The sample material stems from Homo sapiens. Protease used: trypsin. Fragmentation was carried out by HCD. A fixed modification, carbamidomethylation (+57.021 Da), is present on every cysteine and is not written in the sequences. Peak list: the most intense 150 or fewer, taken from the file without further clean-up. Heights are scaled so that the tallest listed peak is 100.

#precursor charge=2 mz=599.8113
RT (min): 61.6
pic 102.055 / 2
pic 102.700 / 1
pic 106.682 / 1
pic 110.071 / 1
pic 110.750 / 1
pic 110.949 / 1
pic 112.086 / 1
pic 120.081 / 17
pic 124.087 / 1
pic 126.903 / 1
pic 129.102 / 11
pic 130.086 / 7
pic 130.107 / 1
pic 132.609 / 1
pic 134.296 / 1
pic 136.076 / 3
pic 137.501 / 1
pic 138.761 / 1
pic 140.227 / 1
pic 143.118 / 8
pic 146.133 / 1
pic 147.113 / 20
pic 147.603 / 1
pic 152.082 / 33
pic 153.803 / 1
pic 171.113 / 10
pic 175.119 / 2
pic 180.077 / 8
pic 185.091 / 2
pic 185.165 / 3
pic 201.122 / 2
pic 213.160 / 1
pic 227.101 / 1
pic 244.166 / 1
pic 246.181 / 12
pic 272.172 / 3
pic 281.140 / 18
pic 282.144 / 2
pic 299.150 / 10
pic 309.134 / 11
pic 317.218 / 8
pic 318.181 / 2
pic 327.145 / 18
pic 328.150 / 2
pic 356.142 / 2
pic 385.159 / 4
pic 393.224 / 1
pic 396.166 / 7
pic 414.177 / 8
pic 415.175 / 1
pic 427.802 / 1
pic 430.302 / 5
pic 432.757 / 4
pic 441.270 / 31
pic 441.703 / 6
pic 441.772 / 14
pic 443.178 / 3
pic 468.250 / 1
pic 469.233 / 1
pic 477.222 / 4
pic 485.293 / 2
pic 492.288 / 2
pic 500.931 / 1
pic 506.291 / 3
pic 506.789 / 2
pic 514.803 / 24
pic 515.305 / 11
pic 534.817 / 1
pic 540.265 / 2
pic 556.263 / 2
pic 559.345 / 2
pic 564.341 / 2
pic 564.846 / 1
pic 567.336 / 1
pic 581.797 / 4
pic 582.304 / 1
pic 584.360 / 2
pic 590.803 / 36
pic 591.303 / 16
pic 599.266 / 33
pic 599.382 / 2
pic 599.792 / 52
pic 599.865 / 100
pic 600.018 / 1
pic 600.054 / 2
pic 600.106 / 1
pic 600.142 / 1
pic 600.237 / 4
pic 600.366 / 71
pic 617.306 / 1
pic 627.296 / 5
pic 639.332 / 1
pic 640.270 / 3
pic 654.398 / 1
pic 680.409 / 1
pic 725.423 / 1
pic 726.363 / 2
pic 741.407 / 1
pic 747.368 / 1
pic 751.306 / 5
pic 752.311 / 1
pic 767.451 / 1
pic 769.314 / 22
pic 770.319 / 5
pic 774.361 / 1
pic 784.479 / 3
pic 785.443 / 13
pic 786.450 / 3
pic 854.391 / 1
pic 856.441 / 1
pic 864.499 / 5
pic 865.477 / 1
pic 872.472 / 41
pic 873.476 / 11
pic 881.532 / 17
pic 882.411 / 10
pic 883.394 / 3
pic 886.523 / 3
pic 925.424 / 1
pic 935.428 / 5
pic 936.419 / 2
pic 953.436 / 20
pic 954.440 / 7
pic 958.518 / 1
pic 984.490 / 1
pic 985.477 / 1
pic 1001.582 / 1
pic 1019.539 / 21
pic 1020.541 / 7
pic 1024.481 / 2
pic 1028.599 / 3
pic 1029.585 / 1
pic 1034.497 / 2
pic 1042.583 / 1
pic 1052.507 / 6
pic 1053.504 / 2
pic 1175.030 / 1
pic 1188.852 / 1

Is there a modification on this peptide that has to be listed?
Yes, modified as follows: acetylation on the N-terminus.

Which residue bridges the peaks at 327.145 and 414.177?
Spacing 87.032 -> serine (S), residue mass 87.032.

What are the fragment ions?
* 102.055 = E immonium
* 110.071 = H immonium
* 120.081 = F immonium
* 129.102 = y1-H2O
* 130.086 = y1-NH3
* 130.107 = y1-H2O iso1
* 143.118 = internal-AV-CO
* 147.113 = y1
* 152.082 = a1
* 171.113 = internal-AV
* 180.077 = b1
* 185.091 = internal-SP
* 227.101 = internal-PE
* 246.181 = y2
* 299.150 = a2
* 309.134 = b2-H2O
* 317.218 = y3
* 327.145 = b2
* 328.150 = b2 iso1
* 356.142 = internal-PEE
* 385.159 = b6++
* 393.224 = y7++
* 396.166 = b3-H2O
* 414.177 = b3
* 430.302 = y4
* 441.703 = b7++
* 443.178 = internal-SPEE
* 477.222 = b8++
* 540.265 = internal-PEEIA
* 559.345 = y5
* 590.803 = precursor-H2O++
* 591.303 = precursor-H2O++ iso1
* 639.332 = internal-PEEIAV
* 640.270 = b5
* 751.306 = b6-H2O
* 752.311 = b6-H2O iso1
* 769.314 = b6
* 770.319 = b6 iso1
* 785.443 = y7
* 786.450 = y7 iso1
* 872.472 = y8
* 873.476 = y8 iso1
* 935.428 = b8-H2O
* 953.436 = b8
* 954.440 = b8 iso1
* 1019.539 = y9
* 1020.541 = y9 iso1
* 1034.497 = b9-H2O
* 1052.507 = b9
* 1053.504 = b9 iso1

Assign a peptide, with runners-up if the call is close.
(ac)-HFSPEEIAVK
Confidence: 0.99

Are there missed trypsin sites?
Missed sites: 0.

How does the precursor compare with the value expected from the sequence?
The calculated value is m/z 599.8088, and the resulting error is +4.2 ppm.

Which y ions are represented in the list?
y1, y2, y3, y4, y5, y7, y8 and y9.